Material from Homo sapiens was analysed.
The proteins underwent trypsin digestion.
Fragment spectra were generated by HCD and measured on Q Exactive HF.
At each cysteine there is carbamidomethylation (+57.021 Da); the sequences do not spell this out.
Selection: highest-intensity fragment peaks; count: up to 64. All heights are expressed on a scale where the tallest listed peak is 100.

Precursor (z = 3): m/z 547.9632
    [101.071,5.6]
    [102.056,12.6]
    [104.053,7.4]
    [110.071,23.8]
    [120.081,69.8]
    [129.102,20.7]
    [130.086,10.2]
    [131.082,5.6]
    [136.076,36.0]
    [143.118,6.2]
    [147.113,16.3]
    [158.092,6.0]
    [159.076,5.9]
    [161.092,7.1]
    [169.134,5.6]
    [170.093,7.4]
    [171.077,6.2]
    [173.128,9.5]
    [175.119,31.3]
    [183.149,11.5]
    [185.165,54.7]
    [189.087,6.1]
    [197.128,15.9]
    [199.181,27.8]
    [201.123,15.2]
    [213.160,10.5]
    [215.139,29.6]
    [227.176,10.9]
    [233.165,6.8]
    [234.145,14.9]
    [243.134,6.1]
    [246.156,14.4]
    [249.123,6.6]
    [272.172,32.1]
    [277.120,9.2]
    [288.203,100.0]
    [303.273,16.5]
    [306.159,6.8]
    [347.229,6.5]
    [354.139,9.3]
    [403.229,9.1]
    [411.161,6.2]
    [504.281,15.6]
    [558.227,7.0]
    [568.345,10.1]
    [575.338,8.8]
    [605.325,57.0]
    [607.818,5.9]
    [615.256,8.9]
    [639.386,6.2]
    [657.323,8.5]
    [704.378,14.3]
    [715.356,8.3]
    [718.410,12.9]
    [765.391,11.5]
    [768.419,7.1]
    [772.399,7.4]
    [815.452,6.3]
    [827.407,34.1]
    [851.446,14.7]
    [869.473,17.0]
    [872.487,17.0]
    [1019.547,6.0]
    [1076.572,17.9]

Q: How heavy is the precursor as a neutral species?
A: In daltons, 1640.868, from (m/z − 1.00728) × 3.

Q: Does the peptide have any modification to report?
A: No, there is none to report.

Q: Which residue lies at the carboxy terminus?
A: Arginine, i.e. R.

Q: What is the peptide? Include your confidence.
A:
* VLSEHGFGPITTDIR, probability 0.90

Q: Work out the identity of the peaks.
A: 175.119 [y1 +R], 288.203 [y2 +I], 403.229 [y3 +D], 504.281 [y4 +T], 605.325 [y5 +T], 718.410 [y6 +I], 872.487 [y8 +GP], 1019.547 [y9 +F], 1076.572 [y10 +G], 715.356 [y13++ +SEH], 213.160 [b2 +VL], 827.407 [b8], 158.092 [y1-NH3], 185.165 [a2], 173.128 [LS-CO internal], 197.128 [IT-H2O internal], 201.123 [LS internal], 215.139 [IT internal], 354.139 [SEH internal], 411.161 [SEHG internal], 102.056 [immonium E], 110.071 [immonium H], 120.081 [immonium F]

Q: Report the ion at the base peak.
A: For m/z 288.203, the assignment is y2: the last 2 residues (IR), charge 1+.

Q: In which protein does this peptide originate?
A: Mitochondrial peptide methionine sulfoxide reductase (MSRA, Q9UJ68), residues 182 to 196.

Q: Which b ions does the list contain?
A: b2 and b8.

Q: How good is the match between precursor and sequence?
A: Calculated m/z: 547.9580; error: +9.5 ppm.